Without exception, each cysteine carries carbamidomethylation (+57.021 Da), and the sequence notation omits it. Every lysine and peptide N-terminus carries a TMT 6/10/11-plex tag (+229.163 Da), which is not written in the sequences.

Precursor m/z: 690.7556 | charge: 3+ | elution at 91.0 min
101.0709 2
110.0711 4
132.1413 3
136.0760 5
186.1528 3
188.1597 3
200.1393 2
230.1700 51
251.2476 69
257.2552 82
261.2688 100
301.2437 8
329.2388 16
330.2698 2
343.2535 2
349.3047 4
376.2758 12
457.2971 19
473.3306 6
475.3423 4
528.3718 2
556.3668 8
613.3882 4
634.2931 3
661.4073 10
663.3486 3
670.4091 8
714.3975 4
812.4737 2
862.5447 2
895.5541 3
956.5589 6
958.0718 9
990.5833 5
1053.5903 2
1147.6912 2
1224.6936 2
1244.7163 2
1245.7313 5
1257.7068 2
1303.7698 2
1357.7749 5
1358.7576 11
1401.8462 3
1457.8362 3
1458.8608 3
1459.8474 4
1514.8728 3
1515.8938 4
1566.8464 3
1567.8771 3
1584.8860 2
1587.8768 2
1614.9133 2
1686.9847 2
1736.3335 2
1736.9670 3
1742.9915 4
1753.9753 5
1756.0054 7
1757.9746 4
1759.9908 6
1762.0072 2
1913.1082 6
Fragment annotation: {"101.0709": "imm Q", "230.1700": "cleaved tag", "301.2437": "a1", "329.2388": "b1", "376.2758": "y1", "457.2971": "b2", "475.3423": "y2", "528.3718": "a3", "556.3668": "b3", "613.3882": "b4", "661.4073": "y4", "670.4091": "b5"}
ID: VQVGGPGVEKGEVK
Probability correct: 99%
Modifications: only the fixed ones
Chemical formula: C84[13C]12H163N20[15N]3O26
Calculated mass: 2069.2453 Da
Bond coverage: 8 of 13
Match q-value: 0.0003
Protein match: Filamin (MGAL_10B076693, A0A8B6H907)
Residues: 455-468
Taxon: Mytilus galloprovincialis
Observed mass: 2069.245 Da
Residues the ladder does not order: P6-K10, G11-E12

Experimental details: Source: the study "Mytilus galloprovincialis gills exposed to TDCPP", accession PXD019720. Organism of origin: Mytilus galloprovincialis. Sample details: run type: fraction series; material: gills; mixed conditions: control, solvent control (acetone) and TDCPP 10 µg/L at 7 and 28 days; extract: high pH reversed-phase peptide fraction; fraction: fraction 5. The peptides come from proteins digested with trypsin. Spectra were acquired on LTQ Orbitrap Elite.